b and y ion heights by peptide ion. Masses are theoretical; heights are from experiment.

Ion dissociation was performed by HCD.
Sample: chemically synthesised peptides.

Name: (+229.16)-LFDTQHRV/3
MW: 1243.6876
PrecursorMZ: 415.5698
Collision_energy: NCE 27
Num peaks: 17
118.086 7 y1
206.127 19 y3^2
270.156 4 y4^2
274.187 13 y2
320.680 38 y5^2
343.254 25 b1
378.193 5 y6^2
411.246 95 y3
451.728 3 y7^2
486.261 4 b6^2
490.323 38 b2
539.305 31 y4
564.312 11 b7^2
605.350 100 b3
640.353 8 y5
706.397 18 b4
834.456 6 b5

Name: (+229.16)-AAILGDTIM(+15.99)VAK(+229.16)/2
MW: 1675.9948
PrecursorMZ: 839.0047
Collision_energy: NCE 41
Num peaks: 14
301.207 49 b1
372.244 100 b2
376.276 39 y1
447.313 38 y2
485.328 74 b3
546.381 18 y3
598.413 30 b4
655.434 11 b5
693.417 2 y4
770.461 49 b6
806.501 2 y5
871.509 25 b7
984.593 12 b8
1131.628 2 b9

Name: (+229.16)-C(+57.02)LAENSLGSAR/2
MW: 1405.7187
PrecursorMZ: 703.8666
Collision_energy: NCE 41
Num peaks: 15
175.119 88 y1
246.156 12 y2
333.188 5 y3
390.201 89 b1
503.294 51 y5
574.322 42 b3
590.326 12 y6
703.365 45 b4
704.369 100 y7
817.408 35 b5
833.411 11 y8
904.448 56 y9
1017.532 24 y10
1074.545 6 b8
1161.577 7 b9

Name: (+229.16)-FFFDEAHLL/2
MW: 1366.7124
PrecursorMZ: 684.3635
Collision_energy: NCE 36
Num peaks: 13
245.186 5 y2
377.239 14 b1
382.245 11 y3
453.282 2 y4
524.307 12 b2
562.274 25 b7^2
582.325 1 y5
618.816 3 b8^2
671.375 10 b3
786.402 44 b4
915.445 64 b5
986.482 100 b6
1123.541 2 b7

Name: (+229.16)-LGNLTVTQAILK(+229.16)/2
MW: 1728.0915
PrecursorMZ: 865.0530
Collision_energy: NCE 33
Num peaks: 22
343.254 50 b1
376.276 100 y1
400.276 19 b2
489.360 68 y2
514.319 35 b3
602.444 24 y3
627.403 29 b4
673.481 21 y4
728.450 26 b5
801.540 12 y5
827.519 27 b6
902.587 27 y6
928.567 10 b7
1001.656 11 y7
1056.625 10 b8
1102.703 15 y8
1127.662 18 b9
1215.787 4 y9
1240.746 11 b10
1329.830 1 y10
1353.830 4 b11
1386.852 3 y11

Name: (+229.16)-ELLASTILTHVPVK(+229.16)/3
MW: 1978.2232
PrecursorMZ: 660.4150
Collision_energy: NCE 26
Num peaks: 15
376.276 4 y1
404.766 5 y5^2
455.290 3 y6^2
511.832 1 y7^2
572.397 99 y3
654.890 43 b10^2
671.465 13 y4
704.424 100 b11^2
802.485 1 b13^2
808.524 4 y5
844.498 2 b6
909.572 2 y6
957.582 3 b7
1070.666 3 b8
1171.714 6 b9

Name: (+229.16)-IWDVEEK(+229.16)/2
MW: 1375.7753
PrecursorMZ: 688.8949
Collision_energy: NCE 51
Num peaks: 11
343.254 98 b1
376.276 42 y1
505.318 17 y2
529.334 17 b2
634.361 13 y3
644.361 100 b3
733.429 6 y4
743.429 3 b4
848.456 3 y5
872.472 4 b5
1034.536 2 y6

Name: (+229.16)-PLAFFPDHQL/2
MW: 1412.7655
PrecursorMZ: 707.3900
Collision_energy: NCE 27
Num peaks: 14
260.160 8 y2
397.219 14 y3
440.307 2 b2
511.344 4 b3
577.813 40 b8^2
609.299 19 y5
641.843 100 b9^2
658.413 12 b4
756.367 4 y6
805.481 27 b5
903.436 1 y7
974.473 1 y8
1017.561 22 b7
1154.620 15 b8

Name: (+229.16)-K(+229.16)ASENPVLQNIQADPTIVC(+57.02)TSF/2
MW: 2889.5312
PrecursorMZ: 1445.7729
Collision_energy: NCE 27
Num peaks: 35
354.166 2 y3
514.197 16 y4
587.428 13 b1
613.265 12 y5
658.465 7 b2
726.349 6 y6
745.497 3 b3
826.990 15 b11^2
874.540 13 b4
891.020 15 b12^2
924.450 78 y8
926.538 15 b13^2
984.052 100 b14^2
988.583 30 b5
1032.578 2 b15^2
1039.476 11 y9
1083.102 13 b16^2
1085.635 1 b6
1110.514 5 y10
1139.644 23 b17^2
1184.704 22 b7
1189.178 26 b18^2
1238.572 11 y11
1269.193 5 b19^2
1297.788 21 b8
1319.717 4 b20^2
1351.656 2 y12
1425.847 13 b9
1465.699 2 y13
1539.890 6 b10
1593.758 1 y14
1652.974 10 b11
1781.032 3 b12
1852.069 3 b13
1967.096 5 b14

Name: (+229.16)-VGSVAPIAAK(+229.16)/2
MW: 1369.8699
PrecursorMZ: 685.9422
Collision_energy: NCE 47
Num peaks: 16
329.239 34 b1
376.276 43 y1
386.260 32 b2
447.313 30 y2
473.292 100 b3
518.350 32 y3
572.361 55 b4
631.434 4 y4
643.398 44 b5
728.487 27 y5
740.450 5 b6
799.524 7 y6
853.534 5 b7
924.572 3 b8
995.609 1 b9
1042.646 1 y9